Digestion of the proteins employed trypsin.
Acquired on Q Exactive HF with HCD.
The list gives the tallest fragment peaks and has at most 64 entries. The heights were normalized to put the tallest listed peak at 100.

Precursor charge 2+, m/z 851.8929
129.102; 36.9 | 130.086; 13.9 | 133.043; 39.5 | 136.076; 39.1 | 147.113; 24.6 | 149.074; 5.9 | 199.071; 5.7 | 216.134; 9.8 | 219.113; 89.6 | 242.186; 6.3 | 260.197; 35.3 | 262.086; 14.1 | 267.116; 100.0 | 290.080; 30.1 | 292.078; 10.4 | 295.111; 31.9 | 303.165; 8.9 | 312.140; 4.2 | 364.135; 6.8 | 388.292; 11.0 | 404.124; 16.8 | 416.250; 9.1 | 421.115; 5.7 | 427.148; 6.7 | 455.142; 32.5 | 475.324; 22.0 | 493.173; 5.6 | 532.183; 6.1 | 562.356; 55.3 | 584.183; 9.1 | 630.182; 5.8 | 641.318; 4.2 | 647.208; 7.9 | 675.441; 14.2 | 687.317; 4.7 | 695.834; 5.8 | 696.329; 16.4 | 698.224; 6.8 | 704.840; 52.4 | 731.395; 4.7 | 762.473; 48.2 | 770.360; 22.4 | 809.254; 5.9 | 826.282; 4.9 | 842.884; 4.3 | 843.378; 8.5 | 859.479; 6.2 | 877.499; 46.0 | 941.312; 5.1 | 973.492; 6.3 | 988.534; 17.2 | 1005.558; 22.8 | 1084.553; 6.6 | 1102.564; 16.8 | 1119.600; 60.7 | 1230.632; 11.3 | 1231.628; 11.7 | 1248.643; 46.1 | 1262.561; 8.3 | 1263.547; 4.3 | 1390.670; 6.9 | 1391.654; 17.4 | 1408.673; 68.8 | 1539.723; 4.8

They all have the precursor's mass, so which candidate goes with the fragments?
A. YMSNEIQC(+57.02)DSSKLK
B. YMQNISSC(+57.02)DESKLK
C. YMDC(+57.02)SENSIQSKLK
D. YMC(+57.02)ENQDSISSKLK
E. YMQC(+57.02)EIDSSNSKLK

D fits best. Matched b and y ions by option: 10 for A, 9 for B, 9 for C, 21 for D and 9 for E.

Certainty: 0.99
Marked peaks:
147.113  y1
260.197  y2
388.292  y3
475.324  y4
562.356  y5
675.441  y6
762.473  y7
877.499  y8
1005.558  y9
1119.600  y10
1248.643  y11
1408.673  y12
704.840  y12²⁺
1539.723  y13
770.360  y13²⁺
295.111  b2
455.142  b3
584.183  b4
698.224  b5
826.282  b6
941.312  b7
129.102  y1-H2O
130.086  y1-NH3
242.186  y2-H2O
988.534  y9-NH3
1102.564  y10-NH3
1230.632  y11-H2O
1390.670  y12-H2O
1391.654  y12-NH3
695.834  y12-H2O²⁺
696.329  y12-NH3²⁺
809.254  b6-NH3
267.116  a2
427.148  a3
842.884  p-H2O²⁺
843.378  p-NH3²⁺
216.134  internal-SK
262.086  internal-C(+57.02)E-CO
290.080  internal-C(+57.02)E
292.078  internal-MC(+57.02)
303.165  internal-SSK
404.124  internal-C(+57.02)EN
416.250  internal-ISSK
532.183  internal-C(+57.02)ENQ
133.043  imm. C(cam)
136.076  imm. Y
1231.628  y11-H2O iso1